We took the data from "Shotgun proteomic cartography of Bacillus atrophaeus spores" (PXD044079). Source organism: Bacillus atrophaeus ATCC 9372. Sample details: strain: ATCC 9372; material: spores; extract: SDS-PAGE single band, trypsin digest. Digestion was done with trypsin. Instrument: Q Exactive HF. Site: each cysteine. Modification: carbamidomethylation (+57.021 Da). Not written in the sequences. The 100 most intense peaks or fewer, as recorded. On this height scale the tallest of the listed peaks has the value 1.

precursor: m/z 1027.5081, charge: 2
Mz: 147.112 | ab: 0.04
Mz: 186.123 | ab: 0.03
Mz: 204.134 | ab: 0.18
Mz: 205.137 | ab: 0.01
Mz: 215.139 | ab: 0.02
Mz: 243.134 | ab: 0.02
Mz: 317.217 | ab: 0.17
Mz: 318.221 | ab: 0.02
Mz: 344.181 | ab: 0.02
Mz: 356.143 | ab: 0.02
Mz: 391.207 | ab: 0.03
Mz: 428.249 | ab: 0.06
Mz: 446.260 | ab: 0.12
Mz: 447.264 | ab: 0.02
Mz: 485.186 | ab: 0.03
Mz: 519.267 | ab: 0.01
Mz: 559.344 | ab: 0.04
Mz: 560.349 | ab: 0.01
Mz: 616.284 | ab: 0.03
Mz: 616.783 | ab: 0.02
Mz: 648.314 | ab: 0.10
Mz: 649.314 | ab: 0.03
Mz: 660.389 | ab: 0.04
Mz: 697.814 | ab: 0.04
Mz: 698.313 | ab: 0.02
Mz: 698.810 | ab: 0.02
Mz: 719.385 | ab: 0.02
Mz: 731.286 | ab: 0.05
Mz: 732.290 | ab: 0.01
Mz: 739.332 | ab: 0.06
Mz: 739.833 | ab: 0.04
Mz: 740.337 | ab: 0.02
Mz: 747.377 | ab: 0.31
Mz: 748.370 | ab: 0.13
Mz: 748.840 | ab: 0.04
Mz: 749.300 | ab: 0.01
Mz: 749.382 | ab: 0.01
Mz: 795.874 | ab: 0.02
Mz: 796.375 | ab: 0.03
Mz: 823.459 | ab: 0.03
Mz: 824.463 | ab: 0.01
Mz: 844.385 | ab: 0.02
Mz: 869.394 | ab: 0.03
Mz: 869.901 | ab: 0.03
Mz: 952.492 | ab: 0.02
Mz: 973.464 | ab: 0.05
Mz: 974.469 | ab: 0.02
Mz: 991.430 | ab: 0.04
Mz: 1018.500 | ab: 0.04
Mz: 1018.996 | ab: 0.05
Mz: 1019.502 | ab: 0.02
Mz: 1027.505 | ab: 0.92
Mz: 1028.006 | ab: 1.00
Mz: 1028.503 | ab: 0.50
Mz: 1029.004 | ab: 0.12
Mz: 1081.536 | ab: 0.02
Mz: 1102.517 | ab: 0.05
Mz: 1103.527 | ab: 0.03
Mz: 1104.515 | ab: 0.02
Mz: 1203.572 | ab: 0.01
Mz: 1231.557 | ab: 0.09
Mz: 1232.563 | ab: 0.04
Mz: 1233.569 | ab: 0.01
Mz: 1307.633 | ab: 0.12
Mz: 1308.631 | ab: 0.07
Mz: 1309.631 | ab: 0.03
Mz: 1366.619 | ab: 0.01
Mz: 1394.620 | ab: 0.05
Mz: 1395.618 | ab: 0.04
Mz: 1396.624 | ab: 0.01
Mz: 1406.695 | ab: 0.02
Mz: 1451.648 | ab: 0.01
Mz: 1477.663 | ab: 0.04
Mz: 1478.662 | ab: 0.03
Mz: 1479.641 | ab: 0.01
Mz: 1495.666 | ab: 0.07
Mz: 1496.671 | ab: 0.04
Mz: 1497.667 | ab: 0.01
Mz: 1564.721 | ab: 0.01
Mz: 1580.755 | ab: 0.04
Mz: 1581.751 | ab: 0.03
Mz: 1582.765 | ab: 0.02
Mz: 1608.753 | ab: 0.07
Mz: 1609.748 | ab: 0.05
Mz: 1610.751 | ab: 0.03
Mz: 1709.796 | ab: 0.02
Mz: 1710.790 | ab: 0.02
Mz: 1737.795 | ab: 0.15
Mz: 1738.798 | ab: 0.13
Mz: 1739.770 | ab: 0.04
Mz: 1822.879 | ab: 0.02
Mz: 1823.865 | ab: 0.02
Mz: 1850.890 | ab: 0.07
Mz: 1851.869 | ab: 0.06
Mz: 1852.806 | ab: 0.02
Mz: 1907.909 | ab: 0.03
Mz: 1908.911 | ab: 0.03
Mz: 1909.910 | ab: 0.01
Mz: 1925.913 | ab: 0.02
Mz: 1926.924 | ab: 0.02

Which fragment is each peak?
147.112 -> y1 +K | 204.134 -> y2 +G | 317.217 -> y3 +L | 446.260 -> y4 +E | 559.344 -> y5 +I | 660.389 -> y6 +T | 823.459 -> y7 +Y | 952.492 -> y8 +E | 1081.536 -> y9 +E | 1307.633 -> y11 +PE | 1406.695 -> y12 +V | 391.207 -> b3 +SFR | 519.267 -> b4 +Q | 648.314 -> b5 +E | 747.377 -> b6 +V | 973.464 -> b8 +PE | 1102.517 -> b9 +E | 1231.557 -> b10 +E | 616.284 -> b10++ | 1394.620 -> b11 +Y | 697.814 -> b11++ | 1495.666 -> b12 +T | 1608.753 -> b13 +I | 1737.795 -> b14 +E | 869.394 -> b14++ | 1850.890 -> b15 +L | 1907.909 -> b16 +G | 186.123 -> y2-H2O | 428.249 -> y4-H2O | 1477.663 -> b12-H2O | 739.332 -> b12-H2O++ | 795.874 -> b13-H2O++ | 796.375 -> b13-NH3++ | 719.385 -> a6 | 1366.619 -> a11 | 1580.755 -> a13 | 1709.796 -> a14 | 1822.879 -> a15 | 1018.500 -> precursor-H2O++ | 1027.505 -> precursor++ | 215.139 -> int(TI) | 243.134 -> int(IE) | 344.181 -> int(TIE) | 356.143 -> int(PEE) | 485.186 -> int(PEEE) | 749.300 -> int(PEEEYT) | 205.137 -> y2 13C | 318.221 -> y3 13C | 447.264 -> y4 13C | 560.349 -> y5 13C | 616.783 -> b10++ 13C | 649.314 -> b5 13C | 698.313 -> b11++ 13C | 698.810 -> b11++ 13C2 | 739.833 -> b12-H2O++ 13C | 740.337 -> b12-H2O++ 13C2 | 824.463 -> y7 13C | 869.901 -> b14++ 13C | 974.469 -> b8 13C | 1018.996 -> precursor-H2O++ 13C | 1019.502 -> precursor-H2O++ 13C2 | 1028.006 -> precursor++ 13C | 1028.503 -> precursor++ 13C2 | 1029.004 -> precursor++ 13C3 | 1103.527 -> b9 13C | 1232.563 -> b10 13C | 1233.569 -> b10 13C2 | 1308.631 -> y11 13C | 1309.631 -> y11 13C2 | 1395.618 -> b11 13C | 1396.624 -> b11 13C2 | 1478.662 -> b12-H2O 13C | 1496.671 -> b12 13C | 1497.667 -> b12 13C2 | 1581.751 -> a13 13C | 1582.765 -> a13 13C2 | 1609.748 -> b13 13C | 1610.751 -> b13 13C2 | 1710.790 -> a14 13C | 1738.798 -> b14 13C | 1908.911 -> b16 13C | 1909.910 -> b16 13C2

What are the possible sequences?
SFRQEVPEEEYTIELGK (99%)